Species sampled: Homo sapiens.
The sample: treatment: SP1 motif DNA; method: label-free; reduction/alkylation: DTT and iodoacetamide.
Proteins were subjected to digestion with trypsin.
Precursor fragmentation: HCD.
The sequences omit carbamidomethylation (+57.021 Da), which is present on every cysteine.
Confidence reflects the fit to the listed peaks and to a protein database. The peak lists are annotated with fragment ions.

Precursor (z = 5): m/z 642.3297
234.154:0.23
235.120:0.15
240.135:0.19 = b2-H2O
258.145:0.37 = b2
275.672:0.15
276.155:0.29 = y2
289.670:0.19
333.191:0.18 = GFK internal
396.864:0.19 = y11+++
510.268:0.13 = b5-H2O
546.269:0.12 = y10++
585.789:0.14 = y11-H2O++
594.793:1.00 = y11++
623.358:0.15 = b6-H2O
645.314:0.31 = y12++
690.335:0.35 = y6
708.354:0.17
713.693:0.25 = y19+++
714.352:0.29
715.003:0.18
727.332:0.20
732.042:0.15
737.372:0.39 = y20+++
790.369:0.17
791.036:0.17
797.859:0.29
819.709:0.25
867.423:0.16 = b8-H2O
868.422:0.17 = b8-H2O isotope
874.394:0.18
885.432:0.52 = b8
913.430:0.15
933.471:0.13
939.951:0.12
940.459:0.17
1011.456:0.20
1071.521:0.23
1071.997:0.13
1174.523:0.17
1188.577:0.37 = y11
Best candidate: EKAQALEDLAGFKELFQTPGTDKPTTDEK
Confidence in the match: 0.90
Next best: -
Modifications: none
Monoisotopic mass: 3206.5983 Da
Error: +4.3 ppm
Explained intensity: 56%
Protein match: Proliferation marker protein Ki-67 (MKI67, P46013)
Neutral mass: 3206.612 Da
Order taken from the database: E1-K2, A3-D8, G11-Q17, G20-K23, P24-D27, E28-K29